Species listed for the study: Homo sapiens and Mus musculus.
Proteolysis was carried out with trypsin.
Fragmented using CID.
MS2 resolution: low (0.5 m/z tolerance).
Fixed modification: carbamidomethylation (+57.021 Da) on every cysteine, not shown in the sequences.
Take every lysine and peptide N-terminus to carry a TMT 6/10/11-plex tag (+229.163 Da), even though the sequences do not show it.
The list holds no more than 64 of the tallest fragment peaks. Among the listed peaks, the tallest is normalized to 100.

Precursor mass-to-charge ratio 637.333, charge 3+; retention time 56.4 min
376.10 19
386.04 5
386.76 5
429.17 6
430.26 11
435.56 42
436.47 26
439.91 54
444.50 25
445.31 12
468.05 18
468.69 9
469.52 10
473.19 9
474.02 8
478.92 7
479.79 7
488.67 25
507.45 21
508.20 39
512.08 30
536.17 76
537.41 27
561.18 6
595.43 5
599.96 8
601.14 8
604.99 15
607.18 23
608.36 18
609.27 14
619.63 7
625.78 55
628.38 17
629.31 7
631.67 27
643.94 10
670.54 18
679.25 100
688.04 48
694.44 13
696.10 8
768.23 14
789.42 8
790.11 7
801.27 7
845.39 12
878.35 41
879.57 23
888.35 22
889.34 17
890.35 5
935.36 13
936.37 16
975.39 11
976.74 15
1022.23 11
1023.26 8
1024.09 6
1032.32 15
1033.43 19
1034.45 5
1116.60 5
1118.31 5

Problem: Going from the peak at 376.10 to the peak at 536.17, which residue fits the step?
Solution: The peaks are 160.07 apart, matching cysteine (C) with carbamidomethylation with residue mass 160.03.

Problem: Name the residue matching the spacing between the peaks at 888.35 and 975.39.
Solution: The distance between the peaks is 87.04, which fits the residue mass of serine (S), 87.03.

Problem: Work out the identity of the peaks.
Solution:
376.10: y_1
435.56: b_8-H2O++
439.91: y_6++
488.67: b_9++
536.17: y_2
561.18: y_9++
607.18: y_3
688.04: b_14++
768.23: b_15++
789.42: b_7
878.35: y_6
888.35: b_8
935.36: y_7
975.39: b_9
1032.32: b_10

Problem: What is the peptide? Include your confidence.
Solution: MAAAGGTVSGPSSACK 99%

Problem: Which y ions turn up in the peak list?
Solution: y1, y2, y3, y6, y7 and y9.

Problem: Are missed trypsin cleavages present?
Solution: The peptide contains none.

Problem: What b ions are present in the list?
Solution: b7, b8, b9, b10, b14 and b15.

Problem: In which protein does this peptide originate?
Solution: E3 ubiquitin-protein ligase HECTD1 (HECTD1, Q9ULT8, Homo sapiens), residues 240 to 255 (shared; other genes: 1).